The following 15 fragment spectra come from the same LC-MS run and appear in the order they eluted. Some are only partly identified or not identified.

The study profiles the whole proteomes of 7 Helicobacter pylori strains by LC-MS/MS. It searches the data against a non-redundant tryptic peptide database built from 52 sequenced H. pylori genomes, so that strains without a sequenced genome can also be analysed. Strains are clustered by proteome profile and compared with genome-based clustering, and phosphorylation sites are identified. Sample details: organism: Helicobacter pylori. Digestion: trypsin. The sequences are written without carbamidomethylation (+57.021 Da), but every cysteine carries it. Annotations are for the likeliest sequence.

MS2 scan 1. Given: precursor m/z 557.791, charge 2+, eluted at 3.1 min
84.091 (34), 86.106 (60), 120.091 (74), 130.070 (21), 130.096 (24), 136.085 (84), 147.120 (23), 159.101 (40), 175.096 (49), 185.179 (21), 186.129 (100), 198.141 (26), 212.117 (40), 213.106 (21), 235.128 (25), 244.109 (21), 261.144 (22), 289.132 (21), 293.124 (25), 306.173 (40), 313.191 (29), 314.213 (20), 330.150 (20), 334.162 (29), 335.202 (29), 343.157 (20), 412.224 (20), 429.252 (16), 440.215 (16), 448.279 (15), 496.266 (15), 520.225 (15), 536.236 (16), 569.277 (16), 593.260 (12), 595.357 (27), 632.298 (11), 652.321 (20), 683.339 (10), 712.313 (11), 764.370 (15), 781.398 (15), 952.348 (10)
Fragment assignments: 147.120: y1+ | 335.202: y3+ | 448.279: y4+ | 595.357: y5+ | 781.398: y6+ | 334.162: b2+ | 520.225: b3+ | 764.370: y6-NH3+ | 306.173: a2+
Assignment: FWWFLSTK [0.90]

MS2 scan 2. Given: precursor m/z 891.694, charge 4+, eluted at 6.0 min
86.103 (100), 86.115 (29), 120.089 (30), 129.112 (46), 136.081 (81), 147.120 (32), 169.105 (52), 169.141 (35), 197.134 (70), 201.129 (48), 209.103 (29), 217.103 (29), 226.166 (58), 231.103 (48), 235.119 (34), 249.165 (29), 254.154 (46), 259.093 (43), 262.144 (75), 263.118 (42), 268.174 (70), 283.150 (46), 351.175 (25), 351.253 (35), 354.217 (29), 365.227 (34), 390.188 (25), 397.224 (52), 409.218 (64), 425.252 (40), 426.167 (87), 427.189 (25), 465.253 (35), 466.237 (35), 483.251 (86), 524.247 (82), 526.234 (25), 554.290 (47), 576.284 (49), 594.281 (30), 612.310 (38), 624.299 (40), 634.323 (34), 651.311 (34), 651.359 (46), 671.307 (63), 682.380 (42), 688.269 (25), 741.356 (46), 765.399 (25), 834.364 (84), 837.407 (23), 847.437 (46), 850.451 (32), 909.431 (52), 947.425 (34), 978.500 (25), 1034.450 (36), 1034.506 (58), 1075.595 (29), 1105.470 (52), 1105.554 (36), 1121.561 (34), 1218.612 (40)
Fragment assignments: 262.144: y2+ | 409.218: y3+ | 524.247: y4+ | 671.307: y5+ | 834.364: y6+ | 947.425: y7+ | 1034.506: y8+ | 1218.612: y10+ | 259.093: b2+ | 612.310: b5+ | 741.356: b6+ | 909.431: b8+ | 1105.554: b10+ | 978.500: y18-NH3++ | 466.237: b4-H2O+ | 594.281: b5-H2O+ | 231.103: a2+ | 354.217: PKQ internal | 365.227: PAPV internal | 426.167: YFD internal | 554.290: PVVEE internal | 651.359: PKQEPA internal | 682.380: PVVEEK internal
Assignment: EEPKQEPAPVVEEKPAVESGTIIASIYFDFDK picked at isotope +1 [0.85]

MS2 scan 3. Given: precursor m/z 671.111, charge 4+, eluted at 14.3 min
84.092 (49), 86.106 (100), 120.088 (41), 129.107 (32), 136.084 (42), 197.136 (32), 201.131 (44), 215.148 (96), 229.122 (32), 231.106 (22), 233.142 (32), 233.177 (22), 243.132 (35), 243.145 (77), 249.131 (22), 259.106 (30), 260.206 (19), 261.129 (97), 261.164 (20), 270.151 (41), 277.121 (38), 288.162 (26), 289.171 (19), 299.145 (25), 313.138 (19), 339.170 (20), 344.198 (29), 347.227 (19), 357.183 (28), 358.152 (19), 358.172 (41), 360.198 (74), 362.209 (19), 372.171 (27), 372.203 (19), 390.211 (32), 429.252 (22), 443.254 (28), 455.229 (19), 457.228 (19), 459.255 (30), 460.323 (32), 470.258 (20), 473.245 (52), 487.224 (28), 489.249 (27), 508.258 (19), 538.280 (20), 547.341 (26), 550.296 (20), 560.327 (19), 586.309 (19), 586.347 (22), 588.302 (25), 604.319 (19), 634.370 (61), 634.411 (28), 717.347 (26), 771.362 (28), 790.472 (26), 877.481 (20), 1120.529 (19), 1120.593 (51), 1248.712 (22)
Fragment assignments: 260.206: y2+ | 347.227: y3+ | 460.323: y4+ | 547.341: y5+ | 634.370: y6+ | 790.472: y8+ | 877.481: y9+ | 1120.593: y12+ | 1248.712: y13+ | 243.132: b2+ | 390.211: b3+ | 604.319: b5+ | 372.203: b3-H2O+ | 586.309: b5-H2O+ | 215.148: a2+ | 362.209: a3+ | 360.198: PYV internal | 372.171: EEI internal | 457.228: VVEE internal | 459.255: FLTP internal | 588.302: PYVVE internal | 717.347: PYVVEE internal
Assignment: IEFLTPYVVEEIKGDASGVSSLSIK [0.99]

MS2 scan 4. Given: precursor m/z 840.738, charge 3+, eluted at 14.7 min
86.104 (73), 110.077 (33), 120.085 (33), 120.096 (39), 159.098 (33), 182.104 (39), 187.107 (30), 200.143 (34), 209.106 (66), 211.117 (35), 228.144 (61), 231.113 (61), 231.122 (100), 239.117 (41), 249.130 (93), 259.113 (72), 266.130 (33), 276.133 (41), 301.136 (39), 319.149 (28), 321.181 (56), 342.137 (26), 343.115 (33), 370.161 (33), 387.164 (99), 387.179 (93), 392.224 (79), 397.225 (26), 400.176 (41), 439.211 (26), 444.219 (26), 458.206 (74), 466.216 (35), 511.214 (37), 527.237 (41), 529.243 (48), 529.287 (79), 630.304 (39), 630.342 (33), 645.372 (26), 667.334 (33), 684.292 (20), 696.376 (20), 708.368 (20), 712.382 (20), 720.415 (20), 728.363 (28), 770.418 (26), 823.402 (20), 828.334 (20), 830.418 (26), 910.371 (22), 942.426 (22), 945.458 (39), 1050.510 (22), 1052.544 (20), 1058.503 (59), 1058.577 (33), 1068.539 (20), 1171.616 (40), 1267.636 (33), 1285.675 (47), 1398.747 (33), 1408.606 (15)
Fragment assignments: 321.181: y3+ | 392.224: y4+ | 529.287: y5+ | 630.304: y6+ | 830.418: y8+ | 945.458: y9+ | 1058.577: y10+ | 1171.616: y11+ | 1285.675: y12+ | 1398.747: y13+ | 1058.503: y19++ | 1267.636: y12-H2O+ | 259.113: b2-H2O+ | 387.164: b3-H2O+ | 458.206: b4-H2O+ | 249.130: a2+
Assignment: EFQACVSWNINLLDSLTHASSK [0.99]

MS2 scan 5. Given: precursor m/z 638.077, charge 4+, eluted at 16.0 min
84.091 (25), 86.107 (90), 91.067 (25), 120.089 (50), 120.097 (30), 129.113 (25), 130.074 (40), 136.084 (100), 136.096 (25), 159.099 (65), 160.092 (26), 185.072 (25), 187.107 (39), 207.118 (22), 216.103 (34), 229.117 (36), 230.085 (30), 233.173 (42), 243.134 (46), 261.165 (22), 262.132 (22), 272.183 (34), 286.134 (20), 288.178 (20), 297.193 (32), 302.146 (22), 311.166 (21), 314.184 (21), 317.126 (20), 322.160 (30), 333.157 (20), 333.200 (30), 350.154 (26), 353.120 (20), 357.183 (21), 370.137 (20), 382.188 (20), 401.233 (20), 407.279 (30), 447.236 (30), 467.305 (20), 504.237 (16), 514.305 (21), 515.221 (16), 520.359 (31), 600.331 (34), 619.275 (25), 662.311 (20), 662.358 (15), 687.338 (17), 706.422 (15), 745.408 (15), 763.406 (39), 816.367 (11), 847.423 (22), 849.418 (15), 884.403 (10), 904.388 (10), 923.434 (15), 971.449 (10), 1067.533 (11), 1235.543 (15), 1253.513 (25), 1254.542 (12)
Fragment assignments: 407.279: y3+ | 520.359: y4+ | 706.422: y5+ | 600.331: b6+ | 763.406: b7+ | 382.188: b7++ | 923.434: b8+ | 1253.513: b11+ | 1067.533: y8-NH3+ | 745.408: b7-H2O+ | 1235.543: b11-H2O+
Assignment: KGVIDSYCQSDVLNTYWLFLK [0.90]

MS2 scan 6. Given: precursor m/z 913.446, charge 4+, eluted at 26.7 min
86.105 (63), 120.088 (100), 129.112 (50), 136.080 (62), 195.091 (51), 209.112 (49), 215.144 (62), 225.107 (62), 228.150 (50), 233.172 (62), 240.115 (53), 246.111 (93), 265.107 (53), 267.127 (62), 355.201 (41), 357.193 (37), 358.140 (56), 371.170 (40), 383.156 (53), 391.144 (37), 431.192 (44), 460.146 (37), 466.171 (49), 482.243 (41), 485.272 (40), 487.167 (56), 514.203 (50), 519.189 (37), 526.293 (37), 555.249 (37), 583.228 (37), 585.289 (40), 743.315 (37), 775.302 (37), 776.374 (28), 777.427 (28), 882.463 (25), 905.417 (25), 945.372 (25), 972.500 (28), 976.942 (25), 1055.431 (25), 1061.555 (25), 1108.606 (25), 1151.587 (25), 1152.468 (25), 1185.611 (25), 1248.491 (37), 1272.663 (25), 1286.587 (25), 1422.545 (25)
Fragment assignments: none
Assignment: not identified

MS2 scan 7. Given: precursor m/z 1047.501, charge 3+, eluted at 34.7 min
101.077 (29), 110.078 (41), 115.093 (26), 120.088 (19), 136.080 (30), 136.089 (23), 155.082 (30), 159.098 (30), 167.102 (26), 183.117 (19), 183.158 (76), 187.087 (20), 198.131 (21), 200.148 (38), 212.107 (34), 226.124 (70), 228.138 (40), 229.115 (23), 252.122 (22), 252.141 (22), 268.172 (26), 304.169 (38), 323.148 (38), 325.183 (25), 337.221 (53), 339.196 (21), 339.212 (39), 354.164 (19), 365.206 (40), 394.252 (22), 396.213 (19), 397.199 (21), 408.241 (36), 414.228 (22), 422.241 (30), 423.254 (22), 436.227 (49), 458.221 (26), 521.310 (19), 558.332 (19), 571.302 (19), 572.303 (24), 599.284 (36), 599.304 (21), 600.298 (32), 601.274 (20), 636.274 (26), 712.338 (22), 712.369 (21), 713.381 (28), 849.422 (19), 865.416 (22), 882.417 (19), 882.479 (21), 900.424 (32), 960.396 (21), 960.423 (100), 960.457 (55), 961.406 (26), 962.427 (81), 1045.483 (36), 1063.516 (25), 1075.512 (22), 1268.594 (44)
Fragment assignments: none
Assignment: MVRLNSKTALANDDDLMAGIFDEFNGLK[+42.0106] [0.60]

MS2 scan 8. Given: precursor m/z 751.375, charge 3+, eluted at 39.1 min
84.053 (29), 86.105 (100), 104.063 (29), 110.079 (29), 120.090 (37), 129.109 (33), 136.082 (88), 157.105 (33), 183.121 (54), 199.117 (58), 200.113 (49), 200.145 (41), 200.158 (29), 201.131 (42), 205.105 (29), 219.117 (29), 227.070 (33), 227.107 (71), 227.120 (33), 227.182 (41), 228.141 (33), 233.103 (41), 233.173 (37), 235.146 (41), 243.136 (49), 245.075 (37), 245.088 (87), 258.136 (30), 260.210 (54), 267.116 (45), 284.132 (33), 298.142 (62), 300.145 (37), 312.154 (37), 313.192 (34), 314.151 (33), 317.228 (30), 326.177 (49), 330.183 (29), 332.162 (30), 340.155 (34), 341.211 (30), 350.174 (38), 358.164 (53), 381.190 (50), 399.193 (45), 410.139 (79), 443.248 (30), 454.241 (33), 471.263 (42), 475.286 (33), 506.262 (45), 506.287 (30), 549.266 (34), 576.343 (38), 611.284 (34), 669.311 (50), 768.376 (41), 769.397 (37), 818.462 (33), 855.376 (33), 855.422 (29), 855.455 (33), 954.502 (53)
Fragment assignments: 506.262: y4+ | 669.311: y5+ | 768.376: y6+ | 855.422: y7+ | 954.502: y8+ | 245.075: b2+ | 358.164: b3+ | 471.263: b4+ | 769.397: b7+ | 227.070: b2-H2O+ | 340.155: b3-H2O+ | 443.248: a4+
Assignment: EDIIAQVPEATMVSVYMDLK [0.90]

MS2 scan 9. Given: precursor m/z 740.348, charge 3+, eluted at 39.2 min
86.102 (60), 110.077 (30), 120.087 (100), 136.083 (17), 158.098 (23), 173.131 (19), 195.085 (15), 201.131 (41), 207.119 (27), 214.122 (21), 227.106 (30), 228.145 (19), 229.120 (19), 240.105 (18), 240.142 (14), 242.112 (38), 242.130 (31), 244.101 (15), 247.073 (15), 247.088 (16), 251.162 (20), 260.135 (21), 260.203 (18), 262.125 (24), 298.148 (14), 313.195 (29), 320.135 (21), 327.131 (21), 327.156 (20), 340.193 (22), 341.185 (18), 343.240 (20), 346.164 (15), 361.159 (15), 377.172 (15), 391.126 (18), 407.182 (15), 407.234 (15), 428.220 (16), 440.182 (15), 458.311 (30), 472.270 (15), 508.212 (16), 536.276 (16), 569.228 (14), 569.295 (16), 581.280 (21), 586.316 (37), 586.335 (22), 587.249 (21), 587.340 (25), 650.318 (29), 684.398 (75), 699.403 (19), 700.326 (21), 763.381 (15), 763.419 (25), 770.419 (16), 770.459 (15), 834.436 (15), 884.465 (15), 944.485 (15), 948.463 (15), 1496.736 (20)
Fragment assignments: 260.203: y2+ | 407.234: y3+ | 536.276: y4+ | 650.318: y5+ | 763.419: y6+ | 834.436: y7+ | 948.463: y8+ | 343.240: y3-CH4SO+ | 472.270: y4-CH4SO+ | 260.135: y4-NH3++ | 586.316: y5-CH4SO+ | 699.403: y6-CH4SO+ | 242.112: b3-H2O+ | 341.185: b4-H2O+ | 587.249: b6-H2O+ | 700.326: b7-H2O+
Assignment: TGTVMDIFGDSFNAINEM[+15.9949]IK [0.90]

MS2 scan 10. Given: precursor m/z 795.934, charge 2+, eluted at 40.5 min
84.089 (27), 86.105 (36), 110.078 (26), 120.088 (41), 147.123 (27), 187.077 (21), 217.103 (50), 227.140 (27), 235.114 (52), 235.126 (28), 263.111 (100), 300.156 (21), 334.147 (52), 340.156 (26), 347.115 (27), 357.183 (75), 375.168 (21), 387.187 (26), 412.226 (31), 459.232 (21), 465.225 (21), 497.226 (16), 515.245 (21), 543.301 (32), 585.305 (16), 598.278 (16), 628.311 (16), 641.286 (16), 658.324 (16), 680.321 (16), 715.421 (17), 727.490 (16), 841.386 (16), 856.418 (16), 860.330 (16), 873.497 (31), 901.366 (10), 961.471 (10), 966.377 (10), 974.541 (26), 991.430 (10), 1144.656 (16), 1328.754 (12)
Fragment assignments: 715.421: y6+ | 873.497: y8+ | 974.541: y9+ | 1144.656: y11+ | 1328.754: y13+ | 263.111: b2+ | 334.147: b3+ | 585.305: y5-NH3+ | 235.114: a2+ | 300.156: DAI internal
Assignment: FDAIGLTSALQDLVK [0.90]

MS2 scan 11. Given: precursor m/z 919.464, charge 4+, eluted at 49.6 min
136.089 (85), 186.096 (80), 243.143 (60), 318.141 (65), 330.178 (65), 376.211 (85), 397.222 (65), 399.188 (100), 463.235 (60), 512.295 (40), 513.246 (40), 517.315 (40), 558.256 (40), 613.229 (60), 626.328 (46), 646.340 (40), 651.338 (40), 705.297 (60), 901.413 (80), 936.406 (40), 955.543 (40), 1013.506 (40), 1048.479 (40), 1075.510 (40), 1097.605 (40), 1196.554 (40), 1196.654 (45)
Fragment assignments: none
Assignment: no peptide assigned

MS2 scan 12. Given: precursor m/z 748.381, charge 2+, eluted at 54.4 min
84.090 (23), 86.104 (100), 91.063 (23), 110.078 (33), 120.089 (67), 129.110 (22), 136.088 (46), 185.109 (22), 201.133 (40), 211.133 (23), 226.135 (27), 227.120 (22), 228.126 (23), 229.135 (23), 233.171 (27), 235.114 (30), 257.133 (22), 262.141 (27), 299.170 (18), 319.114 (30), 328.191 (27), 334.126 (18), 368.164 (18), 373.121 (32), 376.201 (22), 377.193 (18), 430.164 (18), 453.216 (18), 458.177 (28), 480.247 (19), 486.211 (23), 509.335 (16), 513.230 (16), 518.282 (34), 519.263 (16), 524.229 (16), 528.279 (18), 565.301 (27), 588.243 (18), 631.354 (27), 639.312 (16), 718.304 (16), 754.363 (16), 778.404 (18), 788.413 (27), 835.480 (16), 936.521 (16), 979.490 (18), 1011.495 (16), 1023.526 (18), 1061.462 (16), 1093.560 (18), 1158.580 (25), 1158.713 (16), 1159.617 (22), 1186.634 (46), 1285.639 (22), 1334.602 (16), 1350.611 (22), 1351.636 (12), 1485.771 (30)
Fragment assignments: none
Assignment: none found

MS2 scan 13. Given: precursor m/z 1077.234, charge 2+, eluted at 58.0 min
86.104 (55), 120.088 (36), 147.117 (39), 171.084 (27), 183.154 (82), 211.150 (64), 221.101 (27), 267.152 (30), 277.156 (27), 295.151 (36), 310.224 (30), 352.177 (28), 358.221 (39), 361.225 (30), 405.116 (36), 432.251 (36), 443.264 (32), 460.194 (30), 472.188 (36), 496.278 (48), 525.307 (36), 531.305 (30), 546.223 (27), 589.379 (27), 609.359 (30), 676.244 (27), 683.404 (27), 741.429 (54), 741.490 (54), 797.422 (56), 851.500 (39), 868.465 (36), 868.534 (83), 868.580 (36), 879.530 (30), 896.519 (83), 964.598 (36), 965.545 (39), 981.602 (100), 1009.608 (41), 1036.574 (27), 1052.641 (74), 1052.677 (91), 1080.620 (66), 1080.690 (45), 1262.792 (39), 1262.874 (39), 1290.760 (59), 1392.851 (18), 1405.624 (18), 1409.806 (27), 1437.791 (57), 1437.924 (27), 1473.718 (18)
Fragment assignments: none
Assignment: no confident match

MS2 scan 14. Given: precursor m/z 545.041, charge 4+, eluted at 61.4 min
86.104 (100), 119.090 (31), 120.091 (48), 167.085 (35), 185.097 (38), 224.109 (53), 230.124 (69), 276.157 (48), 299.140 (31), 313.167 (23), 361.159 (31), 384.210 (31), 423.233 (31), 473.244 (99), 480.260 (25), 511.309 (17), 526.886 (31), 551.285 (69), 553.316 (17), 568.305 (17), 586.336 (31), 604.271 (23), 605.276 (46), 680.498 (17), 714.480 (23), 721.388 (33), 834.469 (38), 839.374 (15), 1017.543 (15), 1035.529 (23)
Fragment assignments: 276.157: y2+ | 423.233: y3+ | 480.260: y4+ | 551.285: y5+ | 721.388: y7+ | 834.469: y8+ | 1035.529: y10+ | 361.159: b3+ | 605.276: b5+ | 1017.543: y10-H2O+ | 299.140: PSN internal | 473.244: PFLD internal
Assignment: TQMPFLDLVPSNLGLAGFEK [0.90]

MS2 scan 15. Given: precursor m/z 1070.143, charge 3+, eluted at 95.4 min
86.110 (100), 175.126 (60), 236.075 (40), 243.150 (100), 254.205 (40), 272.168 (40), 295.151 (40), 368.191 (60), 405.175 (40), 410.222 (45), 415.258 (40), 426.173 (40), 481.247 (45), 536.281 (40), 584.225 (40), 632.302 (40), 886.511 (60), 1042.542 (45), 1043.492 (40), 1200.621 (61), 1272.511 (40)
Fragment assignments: 175.126: y1+ | 886.511: y7+ | 536.281: y9++ | 1200.621: y10+
Assignment: YMGACDGCMSATTGTLFAIENALQELLDR [0.60]